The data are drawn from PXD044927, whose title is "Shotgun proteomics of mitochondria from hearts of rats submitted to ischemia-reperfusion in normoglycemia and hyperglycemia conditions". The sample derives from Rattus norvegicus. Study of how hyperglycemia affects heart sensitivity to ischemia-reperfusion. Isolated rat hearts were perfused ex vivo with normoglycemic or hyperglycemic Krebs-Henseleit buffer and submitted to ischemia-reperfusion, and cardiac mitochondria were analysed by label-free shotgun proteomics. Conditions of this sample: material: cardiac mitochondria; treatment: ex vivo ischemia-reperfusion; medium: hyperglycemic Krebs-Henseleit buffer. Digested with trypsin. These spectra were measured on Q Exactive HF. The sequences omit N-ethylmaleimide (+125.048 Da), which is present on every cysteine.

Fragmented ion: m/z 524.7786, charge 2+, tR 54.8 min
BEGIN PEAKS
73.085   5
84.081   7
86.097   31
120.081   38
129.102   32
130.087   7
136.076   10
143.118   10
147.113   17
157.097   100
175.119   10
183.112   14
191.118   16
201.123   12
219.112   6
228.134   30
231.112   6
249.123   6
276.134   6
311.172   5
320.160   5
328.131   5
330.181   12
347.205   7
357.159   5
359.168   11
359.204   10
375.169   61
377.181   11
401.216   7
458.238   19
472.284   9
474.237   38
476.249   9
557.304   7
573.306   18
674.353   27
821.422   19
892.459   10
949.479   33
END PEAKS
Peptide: VGAFTVVCK (0.99)
Chemical formula: C48H77N11O13S
Monoisotopic mass: 1047.5423 Da
Protein: Aspartate aminotransferase, mitochondrial (Got2, P00507)
Peaks accounted for:
BEGIN PEAKS
73.085   5 ?
84.081   7 immonium K-17
86.097   31 ?
120.081   38 immonium F
129.102   32 a2
130.087   7 y1-17
136.076   10 ?
143.118   10 ?
147.113   17 y1
157.097   100 b2
175.119   10 ?
183.112   14 internal-TV-18
191.118   16 internal-AF-28
201.123   12 internal-TV
219.112   6 internal-AF
228.134   30 b3
231.112   6 internal-FT-18
249.123   6 internal-FT
276.134   6 internal-GAF
311.172   5 ?
320.160   5 internal-AFT
328.131   5 internal-VC
330.181   12 ?
347.205   7 ?
357.159   5 y2-18
359.168   11 ?
359.204   10 ?
375.169   61 y2
377.181   11 internal-GAFT
401.216   7 ?
458.238   19 b5-18
472.284   9 ?
474.237   38 y3
476.249   9 b5
557.304   7 b6-18
573.306   18 y4
674.353   27 y5
821.422   19 y6
892.459   10 y7
949.479   33 y8
END PEAKS